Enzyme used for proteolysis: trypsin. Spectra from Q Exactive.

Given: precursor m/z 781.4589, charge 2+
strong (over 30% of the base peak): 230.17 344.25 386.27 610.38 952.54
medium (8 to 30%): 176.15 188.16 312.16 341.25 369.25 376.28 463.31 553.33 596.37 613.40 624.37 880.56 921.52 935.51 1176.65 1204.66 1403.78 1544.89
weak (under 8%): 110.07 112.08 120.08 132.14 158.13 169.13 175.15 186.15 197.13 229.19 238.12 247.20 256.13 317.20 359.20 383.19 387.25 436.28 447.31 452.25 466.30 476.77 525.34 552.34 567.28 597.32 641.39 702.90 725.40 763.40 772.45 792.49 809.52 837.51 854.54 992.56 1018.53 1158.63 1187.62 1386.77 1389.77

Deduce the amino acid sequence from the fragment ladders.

The precursor, m/z 781.4589 with charge state 2+, has neutral mass 1560.903 Da.

From the C-terminus, the y series, with water plus one proton (19.018) as its origin:
y1 376.28: +357.26 = K(+229.16)
y2 463.31: +87.03 = S
y3 610.38: +147.07 = F
y4 725.40: +115.02 = D
y6 921.52: +196.12 = perhaps P + V (order unknown)
y7 992.56: +71.04 = A
y9 1176.65: +184.09 = perhaps P + S (order unknown)
Going from the last y ion to the whole peptide (MH+): 385.26 = R with the terminal +229.16

Starting from a proton (1.007), the b series reads from the N-terminus:
b1 386.27: +385.26 = R with the terminal +229.16
b(n) 641.39: +255.12 = an open gap
b(n) 837.51: +196.12 = perhaps P + V (order unknown)
b(n) 952.54: +115.03 = D
How far from the last b ion to MH+ minus water? 591.36 = an open gap

From these steps alone: (tmt)-R[184.09 Da]A[196.12 Da]DFSK(tmt).

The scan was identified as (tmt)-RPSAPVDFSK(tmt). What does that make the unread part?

184.09: PS, 184.085 by calculation
196.12: PV, 196.121 by calculation
The peptide's calculated mass is 1560.903 Da.

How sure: 99%
Assigned peaks:
tag ion 230.17
int PSA-18 238.12
int PSA 256.13
int PVD 312.16
y1 376.28
int APVD 383.19
b1 386.27
int PSAPV 452.25
y2 463.31
b2-17 466.30
b7^2 476.77
b3-18 552.34
b3-17 553.33
int PSAPVD 567.28
y3 610.38
a4 613.40
b4-17 624.37
b4 641.39
y4 725.40
parent-18^2 772.45
a6 809.52
b6 837.51
y6 921.52
b7-17 935.51
b7 952.54
y7 992.56
y9-18 1158.63
y9 1176.65